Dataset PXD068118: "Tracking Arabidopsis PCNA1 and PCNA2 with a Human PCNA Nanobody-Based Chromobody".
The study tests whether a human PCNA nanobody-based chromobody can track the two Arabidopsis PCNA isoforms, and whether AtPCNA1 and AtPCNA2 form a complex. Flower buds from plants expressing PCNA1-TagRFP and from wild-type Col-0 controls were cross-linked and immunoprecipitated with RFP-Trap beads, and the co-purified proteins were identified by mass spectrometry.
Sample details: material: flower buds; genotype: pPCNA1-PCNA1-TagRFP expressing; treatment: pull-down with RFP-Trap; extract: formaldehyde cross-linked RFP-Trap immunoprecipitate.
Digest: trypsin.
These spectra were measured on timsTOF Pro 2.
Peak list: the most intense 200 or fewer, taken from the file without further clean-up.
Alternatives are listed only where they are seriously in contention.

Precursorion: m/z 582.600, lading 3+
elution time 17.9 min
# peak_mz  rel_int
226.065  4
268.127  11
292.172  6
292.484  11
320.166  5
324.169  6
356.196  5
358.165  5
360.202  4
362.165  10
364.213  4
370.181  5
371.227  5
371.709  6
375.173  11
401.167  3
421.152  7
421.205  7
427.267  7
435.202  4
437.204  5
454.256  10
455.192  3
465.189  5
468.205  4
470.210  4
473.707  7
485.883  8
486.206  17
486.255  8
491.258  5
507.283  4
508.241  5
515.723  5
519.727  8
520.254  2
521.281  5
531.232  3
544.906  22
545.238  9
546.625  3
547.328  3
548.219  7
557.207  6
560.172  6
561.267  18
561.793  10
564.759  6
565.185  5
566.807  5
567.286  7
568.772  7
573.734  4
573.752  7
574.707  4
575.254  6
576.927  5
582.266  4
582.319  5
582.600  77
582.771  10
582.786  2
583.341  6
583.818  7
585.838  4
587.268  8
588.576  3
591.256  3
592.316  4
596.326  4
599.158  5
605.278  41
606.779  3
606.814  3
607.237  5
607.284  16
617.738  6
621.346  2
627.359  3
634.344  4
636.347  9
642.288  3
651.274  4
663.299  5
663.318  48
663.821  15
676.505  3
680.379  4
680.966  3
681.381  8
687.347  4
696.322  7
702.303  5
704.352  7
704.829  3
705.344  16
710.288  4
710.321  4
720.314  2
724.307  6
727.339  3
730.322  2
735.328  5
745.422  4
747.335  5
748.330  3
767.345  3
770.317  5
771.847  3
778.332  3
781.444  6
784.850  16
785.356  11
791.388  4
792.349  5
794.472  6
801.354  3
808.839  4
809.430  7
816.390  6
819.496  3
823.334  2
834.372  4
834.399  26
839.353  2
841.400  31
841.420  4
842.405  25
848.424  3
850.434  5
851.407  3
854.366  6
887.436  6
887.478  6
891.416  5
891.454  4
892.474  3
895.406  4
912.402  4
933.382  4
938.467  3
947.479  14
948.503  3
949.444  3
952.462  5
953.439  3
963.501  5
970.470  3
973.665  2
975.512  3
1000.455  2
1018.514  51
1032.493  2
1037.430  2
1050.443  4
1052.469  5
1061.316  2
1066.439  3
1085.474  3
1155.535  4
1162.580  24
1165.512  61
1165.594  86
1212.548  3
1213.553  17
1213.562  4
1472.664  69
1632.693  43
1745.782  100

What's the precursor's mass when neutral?
The calculation (m/z − 1.00728) × 3 returns 1744.778 Da.

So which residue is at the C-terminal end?
Lysine, symbol K.

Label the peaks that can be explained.
605.278 = y5; 704.352 = y6 +V; 841.400 = y7 +H; 421.205 = y7++; 1155.535 = y10 +DAQ; 1212.548 = y11 +G; 606.779 = y11++; 663.318 = y12++ +L; 1472.664 = y13 +M[+15.9949]; 1632.693 = y14 +C[+57.0215]; 544.906 = y14+++; 421.152 = b3 +IC[+57.0215]M[+15.9949]; 591.256 = b5 +LG; 587.268 = y5-H2O; 642.288 = b6-CH4SO; 561.267 = precursor-CH4SO+++; 576.927 = precursor-NH3+++; 582.600 = precursor+++; 1745.782 = precursor; 545.238 = y14+++ 13C; 663.821 = y12++ 13C; 842.405 = y7 13C; 1213.562 = y11 13C

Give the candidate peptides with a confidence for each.
IC[+57.0215]M[+15.9949]LGDAQHVEEAEK (very high)